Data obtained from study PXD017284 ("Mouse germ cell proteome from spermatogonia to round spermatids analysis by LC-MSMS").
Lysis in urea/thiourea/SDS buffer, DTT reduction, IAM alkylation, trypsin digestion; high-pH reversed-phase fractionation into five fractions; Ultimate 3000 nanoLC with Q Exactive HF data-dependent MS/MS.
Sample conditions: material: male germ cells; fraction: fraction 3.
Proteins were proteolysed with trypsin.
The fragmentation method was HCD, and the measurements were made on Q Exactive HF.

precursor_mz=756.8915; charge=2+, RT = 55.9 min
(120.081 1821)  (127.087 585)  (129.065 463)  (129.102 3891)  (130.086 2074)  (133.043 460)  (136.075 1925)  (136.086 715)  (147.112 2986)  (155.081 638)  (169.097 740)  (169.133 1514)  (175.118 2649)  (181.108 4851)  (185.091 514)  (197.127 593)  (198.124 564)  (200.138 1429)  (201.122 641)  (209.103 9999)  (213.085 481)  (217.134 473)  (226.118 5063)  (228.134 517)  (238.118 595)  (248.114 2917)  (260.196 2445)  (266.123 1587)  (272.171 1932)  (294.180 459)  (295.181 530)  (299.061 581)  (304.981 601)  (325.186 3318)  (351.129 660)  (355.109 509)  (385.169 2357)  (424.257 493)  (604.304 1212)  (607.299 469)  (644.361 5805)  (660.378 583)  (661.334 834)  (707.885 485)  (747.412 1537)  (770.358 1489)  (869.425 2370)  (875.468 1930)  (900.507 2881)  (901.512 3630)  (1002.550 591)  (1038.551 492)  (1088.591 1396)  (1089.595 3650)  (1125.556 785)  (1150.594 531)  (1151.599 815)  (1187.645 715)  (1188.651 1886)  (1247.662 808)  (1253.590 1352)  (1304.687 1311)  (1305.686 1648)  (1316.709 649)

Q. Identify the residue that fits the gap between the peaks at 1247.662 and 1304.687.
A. Gap 57.025: glycine (G), residue mass 57.021.

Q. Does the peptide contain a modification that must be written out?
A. No, nothing to report.

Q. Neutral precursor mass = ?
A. 1511.768 Da, found by subtracting 1.00728 from the m/z and multiplying the difference by 2.

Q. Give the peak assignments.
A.
- 147.112: y1 +K
- 260.196: y2 +L
- 644.361: y6
- 1247.662: y11
- 1304.687: y12 +G
- 209.103: b2 +HA
- 266.123: b3 +G
- 607.299: b6 +PPF
- 770.358: b7 +Y
- 869.425: b8 +V
- 1253.590: b12
- 129.102: y1-H2O
- 130.086: y1-NH3
- 248.114: b3-H2O
- 181.108: a2
- 127.087: GP-CO internal
- 129.065: AG internal
- 155.081: GP internal
- 185.091: PS internal
- 226.118: AGP internal
- 385.169: PSAE internal
- 120.081: immonium F
- 136.075: immonium Y
- 1305.686: y12 M+1

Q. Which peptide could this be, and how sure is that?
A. HAGPPFYVPSAELK (firm, 99%)
Probable co-eluting peptide: VPQVSTPTLVEVSR, charge 2, m/z 756.42; its peaks: y1 175.118, b2 197.127, b3 325.186, b4 424.257, y8 900.507, y10 1088.591